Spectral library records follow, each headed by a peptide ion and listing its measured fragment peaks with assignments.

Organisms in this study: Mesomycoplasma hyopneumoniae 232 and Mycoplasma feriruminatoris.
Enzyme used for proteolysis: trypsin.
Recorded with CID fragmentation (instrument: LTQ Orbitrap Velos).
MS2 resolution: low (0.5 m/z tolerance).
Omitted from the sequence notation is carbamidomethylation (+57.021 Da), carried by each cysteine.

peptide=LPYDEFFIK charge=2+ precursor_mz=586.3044
```
183.11,11
211.10,18
227.21,10
233.06,19
376.14,21
472.59,17
473.28,19
481.47,44 [y7^2]
485.01,29
489.28,12 [b4]
529.92,999 [y8^2]
530.73,151
554.37,29 [y4]
683.34,35 [y5]
684.45,18 [y5+i]
727.03,22
748.35,18
749.19,11
759.52,13
760.54,17
798.40,96 [y6]
799.39,50 [y6+i]
800.47,14
830.64,10
831.48,20
832.50,11
912.29,23 [b7]
913.46,10 [b7+i]
943.48,18
944.57,44 [y7-17]
945.60,18 [y7-17+i]
961.47,153 [y7]
962.50,91 [y7+i]
963.57,21
1025.52,12 [b8]
1058.56,56 [y8]
1059.59,36 [y8+i]
1060.58,14
```
Conf.: 0.99

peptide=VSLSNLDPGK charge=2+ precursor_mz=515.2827
```
159.15,32 [a2]
173.14,22
187.10,97 [b2]
201.11,23
204.12,33 [y2]
282.18,155 [b3-18]
283.22,47
301.18,999 [y3]
302.15,107
315.22,19
359.31,19 [a4]
369.25,49 [b4-18]
387.26,58 [b4]
398.27,22 [y4-18]
400.25,29
413.45,73
416.24,403 [y4]
417.31,48 [y4+i]
422.31,398 [y8^2]
429.82,98
448.29,36
450.68,29
456.68,82
462.31,24
465.61,142
466.28,111
467.27,30
471.44,22
479.40,35
480.33,25
483.37,68 [b5-18]
484.32,74 [b5-17]
485.28,20 [b5-17+i]
488.05,21
488.94,22
490.18,25
529.33,155 [y5]
543.33,60
551.30,28
569.29,56
579.44,44
586.24,38
596.40,66 [b6-18]
597.36,103 [b6-17]
598.43,19 [b6-17+i]
612.37,28
614.40,97 [b6]
615.58,29 [b6+i]
643.38,337 [y6]
644.37,77 [y6+i]
694.35,50
711.41,133 [b7-18]
712.46,136 [b7-17 or y7-18]
713.46,30
729.40,659 [b7]
730.42,879 [y7]
731.38,150 [y7+i]
826.59,22
843.50,490 [y8]
844.58,174 [y8+i]
912.46,22 [y9-18]
930.55,192 [y9]
931.55,67 [y9+i]
940.68,39
```
Conf.: 0.99

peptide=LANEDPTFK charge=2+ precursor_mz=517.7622
```
157.18,70 [a2]
185.10,147 [b2]
187.12,53
215.05,28
226.08,38
244.08,51
299.19,48 [b3]
359.22,40
367.30,37
383.11,24
385.38,33
387.75,24
395.28,34 [y3]
400.35,32
408.01,58
408.84,50
410.20,63 [b4-18]
411.25,39
416.94,68
425.79,307 [y7^2]
428.32,57 [b4]
431.96,28
443.32,26
452.55,24
453.56,50
457.22,25
461.18,42
461.97,30
466.46,75
472.53,26
473.44,44
474.41,91 [y4-18]
475.35,29
481.10,38
482.07,28
486.53,53
487.33,33
488.24,27
489.34,49
490.31,42
492.31,362 [y4]
493.29,62 [y4+i]
526.37,45
543.30,155 [b5]
572.37,29
577.40,73
588.49,29
607.34,335 [y5]
608.39,86 [y5+i]
706.39,66
707.38,33
736.41,224 [y6]
737.49,64 [y6+i]
819.46,129
820.51,51
833.44,61 [y7-17]
834.44,27 [y7-17+i]
850.44,999 [y7]
851.45,307 [y7+i]
888.45,44 [b8]
904.50,47 [y8-17]
921.47,154 [y8]
922.48,69 [y8+i]
932.50,35
```
Conf.: 0.99

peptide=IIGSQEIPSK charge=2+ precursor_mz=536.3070
```
199.06,220 [a2]
200.02,17
227.06,113 [b2]
281.00,211
284.07,18
313.17,19
331.14,307 [y3]
332.11,26
343.14,55 [a4]
399.21,19
414.62,73
423.25,18
433.81,198
444.23,68 [y4]
445.40,18 [y4+i]
461.44,20
462.28,23
463.40,20
470.96,66
472.22,33
478.52,52
479.55,154 [y9^2]
480.30,39
481.30,18
482.42,21
487.42,22
492.27,23
495.49,20
499.26,18 [b5]
500.46,32
501.36,42
502.99,224
503.97,36
504.89,58
508.23,23
509.49,31
510.46,28
573.28,65 [y5]
574.26,18 [y5+i]
600.24,21 [a6]
610.35,20
611.41,20
624.30,20
628.20,54 [b6]
629.31,23 [b6+i]
632.43,290
633.28,41
680.64,22
696.42,34
701.35,55 [y6]
702.37,17 [y6+i]
713.35,23 [a7]
723.31,71 [b7-18]
724.44,20
741.36,176 [b7]
742.38,38 [b7+i]
758.41,20
788.44,37 [y7]
797.44,18
827.43,63 [y8-18]
828.49,34 [y8-18+i]
845.40,999 [y8]
846.46,217 [y8+i]
958.54,32 [y9]
```
Conf.: 0.99

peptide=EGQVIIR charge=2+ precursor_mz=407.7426
```
158.07,16
169.13,12
175.07,264 [y1]
196.19,42
197.20,12
199.17,27
214.11,16
224.19,25
227.14,18
242.15,20
271.14,31 [y2-17]
280.24,13
286.82,172
288.23,999 [y2]
289.23,54
295.25,11
297.12,450 [b3-18]
298.08,35
305.86,45
315.03,72 [b3]
343.15,12
351.14,21
366.30,55
368.18,697
369.28,54
378.38,18
379.25,15
384.37,26 [y3-17]
464.29,25
481.27,171
482.24,31
490.31,11
492.30,32
500.38,256 [y4]
501.32,25 [y4+i]
508.49,32
509.32,560 [b5-18]
510.27,73
519.45,16
527.31,21 [b5]
572.38,151
573.43,45
622.32,157 [b6-18]
623.38,28
628.52,14
640.48,12
```
Conf.: 0.98